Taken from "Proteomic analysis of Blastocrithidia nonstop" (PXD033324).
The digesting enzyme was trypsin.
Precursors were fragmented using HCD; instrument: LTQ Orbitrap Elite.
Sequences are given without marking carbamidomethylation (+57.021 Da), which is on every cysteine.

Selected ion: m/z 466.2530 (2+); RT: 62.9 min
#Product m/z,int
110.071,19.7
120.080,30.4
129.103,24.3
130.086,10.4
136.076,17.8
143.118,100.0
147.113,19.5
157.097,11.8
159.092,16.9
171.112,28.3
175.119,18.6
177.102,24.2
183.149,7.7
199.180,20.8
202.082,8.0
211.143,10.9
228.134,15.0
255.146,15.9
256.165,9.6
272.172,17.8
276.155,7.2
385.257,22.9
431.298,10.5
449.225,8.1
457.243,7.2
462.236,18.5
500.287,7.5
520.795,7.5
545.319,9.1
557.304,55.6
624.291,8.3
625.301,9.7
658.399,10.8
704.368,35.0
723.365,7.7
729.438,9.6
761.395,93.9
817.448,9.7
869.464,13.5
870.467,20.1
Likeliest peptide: GLGFGDLPR - 99%
Chemical formula: C42H66N12O12
Monoisotopic mass: 930.4923 Da
Precursor error: -0.9 ppm
Intensity explained: 58%
Cleavages seen: 7 of 8
Residues the ladder does not order: G1-L2
Peak annotations: {"120.080": "immonium F", "143.118": "a2", "171.112": "b2", "175.119": "y1", "183.149": "int. LP-CO", "211.143": "int. LP", "228.134": "b3", "255.146": "y2-NH3", "272.172": "y2", "385.257": "y3", "457.243": "parent-H2O^2+", "500.287": "y4", "557.304": "y5", "704.368": "y6", "761.395": "y7"}